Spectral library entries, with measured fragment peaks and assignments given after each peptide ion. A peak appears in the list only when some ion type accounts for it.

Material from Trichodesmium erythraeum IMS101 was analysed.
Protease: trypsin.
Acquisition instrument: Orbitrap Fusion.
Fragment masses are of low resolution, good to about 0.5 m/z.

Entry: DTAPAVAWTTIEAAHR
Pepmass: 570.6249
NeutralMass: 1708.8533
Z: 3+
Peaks
[159.1,45.80] "immonium W"
[175.0,25.05] "y1+"
[189.1,19.76] "a2+"
[199.1,100.00] "b2-H2O+"
[217.0,20.98] "b2+"
[312.1,16.28] "y2+"
[383.1,16.03] "y3+"
[454.2,51.81] "y4+"
[543.2,12.37] "y9++"
[583.2,70.95] "y5+"
[608.2,9.92] "b7-H2O+"
[696.3,24.40] "y6+"
[797.4,64.99] "y7+"
[798.3,24.44] "y7+ 13C"
[880.4,10.08] "y8-H2O+"
[898.3,82.91] "y8+"
[899.4,29.47] "y8+ 13C"
[1084.4,55.96] "y9+"
[1085.4,44.63] "y9+ 13C"
[1155.5,50.00] "y10+"
[1156.5,44.65] "y10+ 13C"
[1254.5,10.41] "y11+"
$$$$
Reliability: high

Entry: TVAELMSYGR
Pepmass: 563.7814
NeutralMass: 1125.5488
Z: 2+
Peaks
[157.0,10.86] "y1-H2O+"
[173.0,95.90] "a2+"
[175.0,14.26] "y1+"
[183.1,8.25] "b2-H2O+"
[201.1,57.08] "b2+"
[215.1,14.98] "y2-NH3+"
[272.0,8.88] "b3+"
[401.1,8.26] "b4+"
[482.2,18.62] "y4+"
[595.2,8.25] "y5-H2O+"
[613.2,42.63] "y5+"
[614.2,17.20] "y5+ 13C"
[709.3,7.64] "y6-NH3+"
[726.3,36.35] "y6+"
[855.3,21.84] "y7+"
[856.4,8.76] "y7+ 13C"
[926.3,100.00] "y8+"
[927.3,33.62] "y8+ 13C"
$$$$
Reliability: high